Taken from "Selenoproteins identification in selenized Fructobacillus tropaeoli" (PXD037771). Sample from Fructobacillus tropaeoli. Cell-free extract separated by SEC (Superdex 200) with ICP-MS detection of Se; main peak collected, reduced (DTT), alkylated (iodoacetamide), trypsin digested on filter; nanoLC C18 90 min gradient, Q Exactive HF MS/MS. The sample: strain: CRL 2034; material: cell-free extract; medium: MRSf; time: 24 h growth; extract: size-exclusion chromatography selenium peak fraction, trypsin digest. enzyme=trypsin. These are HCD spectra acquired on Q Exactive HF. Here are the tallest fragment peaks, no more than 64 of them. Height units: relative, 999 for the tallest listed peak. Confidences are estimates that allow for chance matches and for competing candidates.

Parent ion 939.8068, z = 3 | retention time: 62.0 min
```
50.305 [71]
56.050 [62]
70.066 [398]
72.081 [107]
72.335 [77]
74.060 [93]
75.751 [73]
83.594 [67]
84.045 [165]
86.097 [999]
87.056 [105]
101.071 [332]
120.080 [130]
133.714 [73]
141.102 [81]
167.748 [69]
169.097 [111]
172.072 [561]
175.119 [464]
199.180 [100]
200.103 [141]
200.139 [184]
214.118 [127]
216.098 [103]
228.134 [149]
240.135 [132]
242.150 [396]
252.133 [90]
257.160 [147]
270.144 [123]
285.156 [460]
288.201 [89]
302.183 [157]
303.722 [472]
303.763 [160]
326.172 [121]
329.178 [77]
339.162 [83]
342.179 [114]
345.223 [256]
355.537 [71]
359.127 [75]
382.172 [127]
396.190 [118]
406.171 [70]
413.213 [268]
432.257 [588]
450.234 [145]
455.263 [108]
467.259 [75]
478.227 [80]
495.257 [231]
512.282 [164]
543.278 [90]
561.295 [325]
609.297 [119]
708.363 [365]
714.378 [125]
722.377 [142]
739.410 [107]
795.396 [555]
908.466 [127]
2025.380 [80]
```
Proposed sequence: GNLQVNITSPATNGDDAQLLSFESGIR (prob. 99%)
Modified residues: none | Error: +1.6 ppm | Protein: Acetylornithine deacetylase/Succinyl-diaminopimelate desuccinylase or related deacylase (ArgE) (FTRO_0013150, A0A3F3H6M6) | Protein's organism: Fructobacillus tropaeoli | Residues the ladder does not order: G1-N2, N6-I7, T8-L19
Assigned peaks: 86.097 = L/I immonium; 432.257 = y4; 172.072 = b2; 795.396 = y7; 175.119 = y1; 285.156 = b3; 70.066 = P immonium; 242.150 = int LQ; 708.363 = y6; 101.071 = Q immonium; 561.295 = y5; 413.213 = b4; 345.223 = y3; 495.257 = b5-NH3; 200.139 = int NL-CO; 84.045 = E-H2O immonium; 512.282 = b5; 228.134 = int NL; 257.160 = a3; 722.377 = b7-NH3; 200.103 = int AQ; 120.080 = F immonium; 908.466 = y8; 214.118 = int VN; 270.144 = int PAT; 609.297 = b6-NH3; 396.190 = b4-NH3; 169.097 = int PA; 455.263 = int NLQV; 72.081 = V immonium; 739.410 = b7; 87.056 = N immonium; 216.098 = int TN; 74.060 = T immonium; 543.278 = y5-H2O; 252.133 = int PAT-H2O; 288.201 = y2; 141.102 = int PA-CO; 329.178 = int NIT